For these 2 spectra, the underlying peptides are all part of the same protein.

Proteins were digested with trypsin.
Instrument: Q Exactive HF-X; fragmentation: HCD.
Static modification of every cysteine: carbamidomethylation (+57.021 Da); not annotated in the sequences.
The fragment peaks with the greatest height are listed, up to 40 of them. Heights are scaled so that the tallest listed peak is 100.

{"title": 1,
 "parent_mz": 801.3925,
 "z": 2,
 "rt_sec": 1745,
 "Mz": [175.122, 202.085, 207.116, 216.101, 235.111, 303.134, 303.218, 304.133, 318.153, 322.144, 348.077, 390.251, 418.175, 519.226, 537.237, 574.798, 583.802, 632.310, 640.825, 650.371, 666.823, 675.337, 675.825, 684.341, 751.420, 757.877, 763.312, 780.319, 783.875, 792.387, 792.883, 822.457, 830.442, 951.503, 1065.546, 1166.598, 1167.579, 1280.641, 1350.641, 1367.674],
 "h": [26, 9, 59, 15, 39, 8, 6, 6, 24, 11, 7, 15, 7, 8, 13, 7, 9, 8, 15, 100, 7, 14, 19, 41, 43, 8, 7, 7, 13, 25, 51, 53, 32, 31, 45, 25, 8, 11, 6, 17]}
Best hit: SFSNTNEATPYSKR
Chance of being right: 0.99
Interpreted peaks:
650.371,y(5)
207.116,a(2)
822.457,y(7)
792.883,prec-17^2
1065.546,y(9)
751.420,y(6)
684.341,y(12)^2
235.111,b(2)
951.503,y(8)
175.122,y(1)
792.387,prec-18^2
1166.598,y(10)
675.825,y(12)-17^2
1367.674,y(12)
640.825,y(11)^2
390.251,y(3)
216.101,internal NT
675.337,y(12)-18^2
537.237,b(5)
1280.641,y(11)
322.144,b(3)
583.802,y(10)^2
202.085,internal SN
303.134,internal SNT
519.226,b(5)-18
757.877,y(13)^2
632.310,y(11)-17^2
780.319,b(7)
574.798,y(10)-18^2
418.175,b(4)-18
1350.641,y(12)-17
303.218,y(2)
304.133,b(3)-18

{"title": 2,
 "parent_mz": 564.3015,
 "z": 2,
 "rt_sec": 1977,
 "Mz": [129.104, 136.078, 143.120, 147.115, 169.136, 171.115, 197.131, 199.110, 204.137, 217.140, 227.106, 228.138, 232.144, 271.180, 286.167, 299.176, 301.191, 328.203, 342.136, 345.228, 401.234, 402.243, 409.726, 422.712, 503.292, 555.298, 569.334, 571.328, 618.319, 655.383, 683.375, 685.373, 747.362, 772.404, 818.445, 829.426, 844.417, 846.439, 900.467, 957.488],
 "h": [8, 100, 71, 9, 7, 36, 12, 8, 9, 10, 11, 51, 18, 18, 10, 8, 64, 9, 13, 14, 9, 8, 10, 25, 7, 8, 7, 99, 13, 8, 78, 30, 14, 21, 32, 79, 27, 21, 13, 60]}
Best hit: GLGAGSNPEIGR
Chance of being right: 0.99
Interpreted peaks:
571.328,y(5)
829.426,y(8)
143.120,a(2)
957.488,y(10)
228.138,b(3)
171.115,b(2)
685.373,y(6)
772.404,y(7)
232.144,y(2)
271.180,a(4)
345.228,y(3)
900.467,y(9)
227.106,internal PE
328.203,y(3)-17
555.298,prec-18^2
199.110,internal PE-28
299.176,b(4)
Probable second peptide in the scan: MIRPANYPEDTTPGK [z=3] - y(1) 147.115, y(2) 204.137, y(3) 301.191, y(4) 402.243, y(5) 503.292, b(5) 569.334, y(6) 618.319, b(6) 683.375, y(7) 747.362, y(8) 844.417, b(7) 846.439

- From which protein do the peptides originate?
  Cell division protein FtsZ (ftsZ, A0AAW8R9A9, Carnobacterium divergens).

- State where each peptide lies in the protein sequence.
  GLGAGSNPEIGR (69-80), SFSNTNEATPYSKR (333-346).

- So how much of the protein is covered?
  26 of 423 residues, which is 6%.